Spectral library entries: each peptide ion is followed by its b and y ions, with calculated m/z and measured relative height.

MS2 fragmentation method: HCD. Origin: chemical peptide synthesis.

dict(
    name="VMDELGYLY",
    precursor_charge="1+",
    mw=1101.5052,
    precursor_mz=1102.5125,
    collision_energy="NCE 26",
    mzs=[231.116, 295.165, 346.143, 458.229, 475.186, 515.250, 588.270, 628.334, 645.291, 757.377, 808.355, 921.439],
    intensities=[3, 13, 12, 3, 31, 5, 28, 15, 38, 3, 100, 51],
    annotation=["b2", "y2", "b3", "y3", "b4", "y4", "b5", "y5", "b6", "y6", "b7", "b8"]
)

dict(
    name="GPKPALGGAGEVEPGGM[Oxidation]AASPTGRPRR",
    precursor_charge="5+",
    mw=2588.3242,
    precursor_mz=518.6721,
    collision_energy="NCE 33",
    mzs=[155.081, 175.119, 214.640, 280.503, 282.679, 283.176, 292.691, 309.514, 311.190, 321.201, 333.193, 339.700, 356.872, 371.725, 375.219, 380.229, 403.730, 405.884, 420.252, 424.891, 428.273, 443.898, 451.266, 463.768, 468.251, 476.249, 499.286, 517.785, 519.263, 534.805, 552.286, 564.350, 595.300, 608.322, 614.308, 621.372, 636.833, 637.987, 665.344, 676.001, 678.393, 713.870, 749.430, 778.392, 806.452, 827.926, 892.447, 920.958, 935.495, 1034.563, 1163.605],
    intensities=[5, 15, 1, 1, 1, 7, 1, 1, 3, 1, 1, 7, 1, 1, 3, 1, 2, 2, 8, 1, 1, 4, 12, 13, 4, 100, 14, 1, 2, 16, 1, 7, 1, 2, 1, 4, 3, 1, 9, 1, 13, 22, 4, 3, 3, 1, 1, 1, 4, 1, 1],
    annotation=["b2", "y1", "y3++", "y7+++", "b6++", "b3", "y4++", "y8+++", "b7++", "y5++", "y9+++", "b8++", "y10+++", "y6++", "b9++", "b4", "b10++", "y11+++", "y7++", "y12+++", "y3", "y13+++", "b5", "y8++", "b11++", "y14+++", "y9++", "b12++", "y15+++", "y10++", "y16+++", "b6", "y17+++", "y11++", "y18+++", "b7", "y12++", "y19+++", "y13++", "y21+++", "b8", "y14++", "b9", "y15++", "b10", "y16++", "y17++", "y18++", "b11", "b12", "b13"]
)

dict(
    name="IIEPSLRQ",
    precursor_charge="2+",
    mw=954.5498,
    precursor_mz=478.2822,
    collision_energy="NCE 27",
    mzs=[147.076, 227.175, 252.150, 300.677, 303.178, 356.218, 365.198, 416.262, 421.740, 503.294, 600.346, 729.389, 809.488, 842.473],
    intensities=[5, 47, 2, 14, 6, 11, 2, 2, 1, 7, 100, 89, 1, 12],
    annotation=["y1", "b2", "y4++", "y5++", "y2", "b3", "y6++", "y3", "y7++", "y4", "y5", "y6", "b7", "y7"]
)

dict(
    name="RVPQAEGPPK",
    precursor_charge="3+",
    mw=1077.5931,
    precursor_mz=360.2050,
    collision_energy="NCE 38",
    mzs=[147.113, 177.118, 244.166, 256.177, 341.218, 398.240, 481.288, 527.282, 552.325, 598.320],
    intensities=[10, 5, 39, 100, 27, 26, 25, 5, 6, 4],
    annotation=["y1", "b3++", "y2", "b2", "y3", "y4", "b4", "y5", "b5", "y6"]
)

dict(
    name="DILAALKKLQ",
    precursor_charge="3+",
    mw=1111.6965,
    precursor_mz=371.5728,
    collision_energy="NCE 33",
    mzs=[147.076, 229.118, 260.160, 315.221, 350.739, 386.258, 388.255, 442.800, 516.350, 629.434, 700.472, 771.509],
    intensities=[47, 22, 14, 31, 62, 100, 39, 60, 67, 34, 41, 17],
    annotation=["y1", "b2", "y2", "y5++", "y6++", "y7++", "y3", "y8++", "y4", "y5", "y6", "y7"]
)